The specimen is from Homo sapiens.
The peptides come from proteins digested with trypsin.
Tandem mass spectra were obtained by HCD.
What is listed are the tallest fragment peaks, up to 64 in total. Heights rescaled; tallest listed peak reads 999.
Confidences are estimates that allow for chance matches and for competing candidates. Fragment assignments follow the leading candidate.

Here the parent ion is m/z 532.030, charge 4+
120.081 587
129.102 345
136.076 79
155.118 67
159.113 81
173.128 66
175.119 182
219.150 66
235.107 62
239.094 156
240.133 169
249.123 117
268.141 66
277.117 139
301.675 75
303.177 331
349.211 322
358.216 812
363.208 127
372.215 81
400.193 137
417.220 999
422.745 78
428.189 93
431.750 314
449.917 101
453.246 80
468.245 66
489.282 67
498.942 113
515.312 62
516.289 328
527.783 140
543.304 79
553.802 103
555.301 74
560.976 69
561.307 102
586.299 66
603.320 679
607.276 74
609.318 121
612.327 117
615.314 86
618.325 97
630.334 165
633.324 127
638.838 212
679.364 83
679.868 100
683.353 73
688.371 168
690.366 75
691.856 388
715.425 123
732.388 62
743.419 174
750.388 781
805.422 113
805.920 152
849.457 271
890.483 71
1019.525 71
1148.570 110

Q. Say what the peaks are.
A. 175.119 y1 +R, 303.177 y3 +GA, 417.220 y4 +N, 516.289 y5 +V, 603.320 y6 +S, 750.388 y7 +F, 849.457 y8 +V, 489.282 y9^2+ +K, 553.802 y10^2+ +E, 618.325 y11^2+ +E, 691.856 y12^2+ +F, 268.141 b2 +[Gln->pyro-Glu]-QR, 543.304 b4 +KF, 630.334 b5 +S, 743.419 b6 +I, 372.215 b6^2+, 890.483 b7 +F, 1019.525 b8 +E, 1148.570 b9 +E, 638.838 b10^2+ +K, 688.371 b11^2+ +V, 805.422 b13^2+ +FS, 400.193 y4-NH3, 586.299 y6-NH3, 609.318 y11-H2O^2+, 612.327 b5-H2O, 363.208 b6-H2O^2+, 679.364 b11-H2O^2+, 515.312 a4, 715.425 a6, 527.783 precursor-NH3^4+, 235.107 FS internal, 249.123 FE-CO internal, 277.117 FE internal, 120.081 immonium F, 679.868 b11-H2O^2+ isotope, 805.920 b13^2+ isotope

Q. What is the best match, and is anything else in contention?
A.
#1 [Gln->pyro-Glu]-QRKFSIFEEKVFSVNGAR [90%]